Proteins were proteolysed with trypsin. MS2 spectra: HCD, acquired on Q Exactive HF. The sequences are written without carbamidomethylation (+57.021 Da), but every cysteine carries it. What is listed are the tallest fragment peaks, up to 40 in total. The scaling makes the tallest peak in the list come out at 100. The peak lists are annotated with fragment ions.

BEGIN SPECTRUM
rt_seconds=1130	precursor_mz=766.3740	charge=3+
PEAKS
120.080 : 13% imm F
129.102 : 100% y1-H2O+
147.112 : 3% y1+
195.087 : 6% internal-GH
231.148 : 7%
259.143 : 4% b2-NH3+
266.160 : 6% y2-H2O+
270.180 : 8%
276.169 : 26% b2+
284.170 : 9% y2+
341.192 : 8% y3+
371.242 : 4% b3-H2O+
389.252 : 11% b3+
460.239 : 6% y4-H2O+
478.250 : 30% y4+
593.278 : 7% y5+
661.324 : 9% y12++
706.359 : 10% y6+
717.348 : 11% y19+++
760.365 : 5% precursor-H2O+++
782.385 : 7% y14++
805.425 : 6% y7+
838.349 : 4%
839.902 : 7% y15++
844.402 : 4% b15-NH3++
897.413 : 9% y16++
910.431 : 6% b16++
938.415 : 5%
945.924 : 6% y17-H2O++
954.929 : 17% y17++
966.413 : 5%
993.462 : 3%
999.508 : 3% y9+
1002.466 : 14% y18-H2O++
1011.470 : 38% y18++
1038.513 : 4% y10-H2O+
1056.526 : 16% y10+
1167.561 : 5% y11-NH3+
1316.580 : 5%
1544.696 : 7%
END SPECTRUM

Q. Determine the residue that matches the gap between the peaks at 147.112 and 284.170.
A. It works out to 137.058, which fits histidine (H) (residue mass 137.059).

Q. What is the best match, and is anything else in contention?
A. {"FKLDDDLEHQGGHVLDHGHK": 0.99}